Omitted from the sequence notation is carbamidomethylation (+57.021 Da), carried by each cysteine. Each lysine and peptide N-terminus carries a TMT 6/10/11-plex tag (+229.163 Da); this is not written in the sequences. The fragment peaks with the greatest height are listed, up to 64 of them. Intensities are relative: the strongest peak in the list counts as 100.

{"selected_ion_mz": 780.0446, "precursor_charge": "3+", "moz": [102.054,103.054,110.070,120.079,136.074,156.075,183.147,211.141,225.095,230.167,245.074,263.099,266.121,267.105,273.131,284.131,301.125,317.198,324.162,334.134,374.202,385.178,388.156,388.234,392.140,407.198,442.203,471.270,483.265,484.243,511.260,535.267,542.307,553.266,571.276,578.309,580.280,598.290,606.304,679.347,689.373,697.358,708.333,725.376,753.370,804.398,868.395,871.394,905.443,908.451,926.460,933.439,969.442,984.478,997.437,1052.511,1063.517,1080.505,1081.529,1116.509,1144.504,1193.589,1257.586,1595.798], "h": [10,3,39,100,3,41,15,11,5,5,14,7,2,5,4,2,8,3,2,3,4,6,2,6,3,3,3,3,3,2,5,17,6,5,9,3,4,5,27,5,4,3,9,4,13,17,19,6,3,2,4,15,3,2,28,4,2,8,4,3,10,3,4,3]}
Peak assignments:
ion	m/z
imm. E	102.054
imm. H	110.070
imm. F	120.079
imm. Y	136.074
y1	156.075
internal-LP-CO	183.147
internal-LP	211.141
internal-HS	225.095
intact tag	230.167
internal-DE	245.074
internal-FD	263.099
y2-H2O	266.121
y2-NH3	267.105
internal-YH-CO	273.131
y2	284.131
internal-YH	301.125
b1	317.198
internal-HSV	324.162
internal-AFD	334.134
internal-PIY	374.202
y3	385.178
internal-YHS	388.156
b2	388.234
internal-FDE	392.140
b3-CH4SO	471.270
y4	484.243
internal-PIYH	511.260
b3	535.267
b4-CH4SO	542.307
y5-H2O	553.266
y5	571.276
a4	578.309
internal-PIYHS	598.290
b4	606.304
b5-CH4SO	689.373
internal-PIYHSV	697.358
y6	708.333
a5	725.376
b5	753.370
b6-CH4SO	804.398
b6	868.395
y7	871.394
b7-CH4SO	933.439
a7	969.442
y8	984.478
b7	997.437
y9-H2O	1063.517
b8-CH4SO	1080.505
y9	1081.529
a8	1116.509
b8	1144.504
b9-CH4SO	1193.589
b9	1257.586
Top candidate: SAM(ox)AFDEFLPIYHSVTQH
Confidence in the match: 99%
PTMs: oxidation on M3 | Formula: C104[13C]4H157N24[15N]O31S | Theoretical neutral mass: 2337.1303 Da | Error: -7.8 ppm | Share of listed intensity explained: 94% | Bonds covered: 17 of 17 | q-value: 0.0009 | Neutral mass: 2337.112 Da

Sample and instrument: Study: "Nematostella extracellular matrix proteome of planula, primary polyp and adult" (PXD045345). Species of origin: Nematostella vectensis. Conditions of this sample: material: decellularized mesoglea (extracellular matrix). The enzyme used for digestion was trypsin. Instrument of acquisition: Q Exactive.